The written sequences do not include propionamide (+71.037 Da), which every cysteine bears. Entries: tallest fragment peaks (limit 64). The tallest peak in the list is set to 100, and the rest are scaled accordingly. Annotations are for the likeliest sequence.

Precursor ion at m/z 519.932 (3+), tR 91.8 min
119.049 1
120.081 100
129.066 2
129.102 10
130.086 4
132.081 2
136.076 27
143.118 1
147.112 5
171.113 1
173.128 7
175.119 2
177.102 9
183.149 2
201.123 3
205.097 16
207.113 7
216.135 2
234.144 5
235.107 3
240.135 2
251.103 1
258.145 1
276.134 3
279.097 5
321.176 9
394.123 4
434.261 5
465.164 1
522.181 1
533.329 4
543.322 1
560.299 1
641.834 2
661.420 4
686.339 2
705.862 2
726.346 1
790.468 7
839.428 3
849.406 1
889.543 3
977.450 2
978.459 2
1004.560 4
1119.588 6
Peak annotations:
m/z 120.081: F immonium
m/z 136.076: Y immonium
m/z 205.097: b2
m/z 129.102: y1-18
m/z 321.176: y3
m/z 177.102: a2
m/z 207.113: int AY-28
m/z 173.128: int IS-28
m/z 790.468: y7
m/z 1119.588: y10
m/z 147.112: y1
m/z 434.261: y4
m/z 279.097: int YD
m/z 234.144: y2
m/z 533.329: y5
m/z 661.420: y6
m/z 1004.560: y9
m/z 130.086: y1-17
m/z 394.123: int YDD
m/z 889.543: y8
m/z 235.107: int AY
m/z 201.123: int IS
m/z 276.134: b3
m/z 240.135: int EK-18
m/z 705.862: y13^2+
m/z 216.135: y2-18
m/z 129.066: int GA
m/z 641.834: y11^2+
m/z 560.299: y10^2+
m/z 251.103: int YD-28
m/z 258.145: int EK
m/z 465.164: int AYDD
Best candidate: FGAYDDVEKVISSK, firm
Chemical formula: C70H108N16O24; Backbone bonds with an ion: 13 of 13; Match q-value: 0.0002

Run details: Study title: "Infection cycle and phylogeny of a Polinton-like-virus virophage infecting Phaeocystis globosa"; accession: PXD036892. Recorded for this sample: method: Q Exactive HF. Enzyme used for proteolysis: trypsin. Tandem mass spectra were obtained by HCD.